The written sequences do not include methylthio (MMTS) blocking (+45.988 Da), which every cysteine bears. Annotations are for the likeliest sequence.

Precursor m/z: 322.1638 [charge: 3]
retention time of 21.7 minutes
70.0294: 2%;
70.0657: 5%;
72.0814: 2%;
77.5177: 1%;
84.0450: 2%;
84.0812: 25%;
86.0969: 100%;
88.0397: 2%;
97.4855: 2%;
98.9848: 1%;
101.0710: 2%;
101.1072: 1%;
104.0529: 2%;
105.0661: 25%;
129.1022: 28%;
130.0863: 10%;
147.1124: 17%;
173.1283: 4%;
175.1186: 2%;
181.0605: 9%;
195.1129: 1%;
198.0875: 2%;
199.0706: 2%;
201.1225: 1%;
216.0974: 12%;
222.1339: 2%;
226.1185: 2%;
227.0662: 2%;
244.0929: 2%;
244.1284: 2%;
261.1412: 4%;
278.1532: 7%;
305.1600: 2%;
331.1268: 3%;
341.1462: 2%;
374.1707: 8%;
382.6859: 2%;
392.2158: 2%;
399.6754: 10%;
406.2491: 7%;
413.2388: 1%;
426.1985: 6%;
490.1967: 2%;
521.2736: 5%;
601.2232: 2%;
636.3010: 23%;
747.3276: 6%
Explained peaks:
147.1124: y1+ +K
278.1532: y2+ +M
406.2491: y3+ +K
521.2736: y4+ +D
261.1412: y4++
636.3010: y5+ +D
382.6859: y6++ +Q
426.1985: y7++ +S
201.1225: b2+ +LS
129.1022: y1-H2O+
130.0863: y1-NH3+
195.1129: y3-NH3++
747.3276: y6-NH3+
374.1707: y6-NH3++
173.1283: a2+
198.0875: SQ-H2O internal
216.0974: SQ internal
244.0929: QD internal
244.1284: DK internal
331.1268: SQD internal
490.1967: DDKM internal
84.0450: immonium Q-NH3
84.0812: immonium K-NH3
86.0969: immonium L/I
88.0397: immonium D
101.0710: immonium Q
101.1072: immonium K
104.0529: immonium M
Leading candidate: LSQDDKMK
Chance of being right: 0.99
Molecular formula: C39H69N11O15S; Matched intensity: 79%; Bond coverage: 7 of 7; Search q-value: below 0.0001; Organism: Saccharomyces cerevisiae; Observed mass: 963.470 Da

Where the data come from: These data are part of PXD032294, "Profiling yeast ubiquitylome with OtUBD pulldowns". The origin of the sample is Saccharomyces cerevisiae. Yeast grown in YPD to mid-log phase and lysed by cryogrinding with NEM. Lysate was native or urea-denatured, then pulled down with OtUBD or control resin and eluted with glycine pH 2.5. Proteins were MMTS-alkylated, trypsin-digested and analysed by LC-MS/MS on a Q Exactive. Sample conditions: material: whole cell lysate, affinity pulldown eluate; medium: YPD; time: mid-exponential phase. Digestion enzyme: trypsin. Acquired on Q Exactive.